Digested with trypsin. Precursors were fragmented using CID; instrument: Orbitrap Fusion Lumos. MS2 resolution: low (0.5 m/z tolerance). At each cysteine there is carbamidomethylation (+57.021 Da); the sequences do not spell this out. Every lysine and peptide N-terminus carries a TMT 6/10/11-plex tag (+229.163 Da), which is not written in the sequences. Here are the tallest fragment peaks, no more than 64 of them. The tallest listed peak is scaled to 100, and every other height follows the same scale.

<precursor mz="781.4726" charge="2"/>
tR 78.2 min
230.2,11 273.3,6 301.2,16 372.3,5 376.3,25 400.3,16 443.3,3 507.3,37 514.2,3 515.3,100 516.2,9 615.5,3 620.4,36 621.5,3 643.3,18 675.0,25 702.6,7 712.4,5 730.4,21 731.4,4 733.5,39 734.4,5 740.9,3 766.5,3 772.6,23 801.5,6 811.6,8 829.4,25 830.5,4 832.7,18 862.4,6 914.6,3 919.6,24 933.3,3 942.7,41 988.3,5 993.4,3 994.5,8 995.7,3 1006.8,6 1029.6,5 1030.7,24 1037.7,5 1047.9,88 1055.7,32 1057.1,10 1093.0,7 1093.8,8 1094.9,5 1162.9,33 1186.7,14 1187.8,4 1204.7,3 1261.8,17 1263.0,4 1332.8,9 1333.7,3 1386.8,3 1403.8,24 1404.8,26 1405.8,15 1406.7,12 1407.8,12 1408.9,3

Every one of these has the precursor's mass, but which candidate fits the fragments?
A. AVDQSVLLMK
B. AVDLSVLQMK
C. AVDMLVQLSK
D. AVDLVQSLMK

A, i.e. AVDQSVLLMK.

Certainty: confident
Fragment assignments:
273.3  a1
301.2  b1
372.3  a2
376.3  y1
400.3  b2
507.3  y2
515.3  b3
516.2  b3 iso1
615.5  a4
620.4  y3
621.5  y3 iso1
643.3  b4
712.4  b5-H2O
730.4  b5
731.4  b5 iso1
733.5  y4
734.4  y4 iso1
772.6  parent-H2O^2
801.5  a6
829.4  b6
830.5  b6 iso1
832.7  y5
914.6  a7
919.6  y6
942.7  b7
1029.6  y7-H2O
1030.7  y7-NH3
1037.7  b8-H2O
1047.9  y7
1055.7  b8
1186.7  b9
1187.8  b9 iso1
1261.8  y9
1263.0  y9 iso1